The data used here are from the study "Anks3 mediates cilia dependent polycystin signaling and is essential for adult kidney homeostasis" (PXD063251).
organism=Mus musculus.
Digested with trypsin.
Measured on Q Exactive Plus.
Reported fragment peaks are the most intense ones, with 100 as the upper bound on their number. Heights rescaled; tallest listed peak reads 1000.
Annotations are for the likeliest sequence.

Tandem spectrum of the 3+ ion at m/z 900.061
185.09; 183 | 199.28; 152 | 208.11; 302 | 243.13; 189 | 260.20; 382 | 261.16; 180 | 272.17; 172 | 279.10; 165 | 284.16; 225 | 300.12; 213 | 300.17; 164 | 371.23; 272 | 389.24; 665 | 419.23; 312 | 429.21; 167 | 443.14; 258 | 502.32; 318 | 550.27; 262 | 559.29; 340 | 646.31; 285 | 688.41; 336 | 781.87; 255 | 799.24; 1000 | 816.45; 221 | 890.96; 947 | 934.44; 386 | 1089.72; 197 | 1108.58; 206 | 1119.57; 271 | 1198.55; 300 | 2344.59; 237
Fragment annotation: 260.20 y2 +IK; 389.24 y3 +E; 502.32 y4 +L; 688.41 y5 +W; 816.45 y6 +Q; 1108.58 y8 +YE; 185.09 b2 +PS; 284.16 b3 +V; 559.29 b5 +FQ; 646.31 b6 +S; 371.23 y3-H2O; 300.12 SPD internal; 429.21 WLE internal; 443.14 PDDD internal
Match: PSVFQSPDDDEEEDYEQWLEIK
Confidence: strong, 90%
Next best: nothing close
Mods: none
Chemical formula: C119H168N26O46
Monoisotopic mass: 2697.1606 Da
Intensity explained: 43%
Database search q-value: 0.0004
Protein: SURP and G-patch domain-containing protein 1 (Sugp1, Q8CH02)
Taxon: Mus musculus
Residues the ladder does not order: P1-S2, F4-Q5, P7-D14, Y15-E16, I21-K22